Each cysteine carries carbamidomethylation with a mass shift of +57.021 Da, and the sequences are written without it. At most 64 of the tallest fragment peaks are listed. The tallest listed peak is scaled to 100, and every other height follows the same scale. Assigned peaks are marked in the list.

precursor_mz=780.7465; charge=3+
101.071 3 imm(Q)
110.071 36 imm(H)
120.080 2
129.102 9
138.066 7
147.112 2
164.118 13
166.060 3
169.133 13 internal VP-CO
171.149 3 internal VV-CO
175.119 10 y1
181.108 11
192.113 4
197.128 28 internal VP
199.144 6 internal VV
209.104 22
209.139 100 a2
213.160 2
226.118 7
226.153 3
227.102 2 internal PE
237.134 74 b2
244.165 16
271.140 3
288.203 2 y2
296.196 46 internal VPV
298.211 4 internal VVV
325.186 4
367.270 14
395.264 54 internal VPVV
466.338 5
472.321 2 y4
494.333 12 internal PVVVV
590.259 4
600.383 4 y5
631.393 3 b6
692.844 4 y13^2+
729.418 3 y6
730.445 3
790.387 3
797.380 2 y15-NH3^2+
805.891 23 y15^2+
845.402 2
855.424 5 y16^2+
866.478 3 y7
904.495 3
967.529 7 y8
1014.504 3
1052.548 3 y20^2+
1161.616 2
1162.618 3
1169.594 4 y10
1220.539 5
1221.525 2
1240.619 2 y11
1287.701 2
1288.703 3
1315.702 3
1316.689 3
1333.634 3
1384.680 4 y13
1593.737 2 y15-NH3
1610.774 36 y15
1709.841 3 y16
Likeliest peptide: HVPVVVVPEGSASDTHEQAILR, 0.99
Calculated mass: 2339.2234 Da
Error: -2.4 ppm
Cleavages seen: 13 of 21
From protein: Dolichyl-diphosphooligosaccharide--protein glycosyltransferase subunit 2 (RPN2, P04844)
Residues: 268-289
Taxon: Homo sapiens

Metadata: Taxonomy: Homo sapiens. The sample: run type: fraction series; strain: HCCLM3; material: cells; health: hepatocellular carcinoma; method: Q Exactive, data-dependent LC-MS/MS. MS2 fragmentation method: HCD.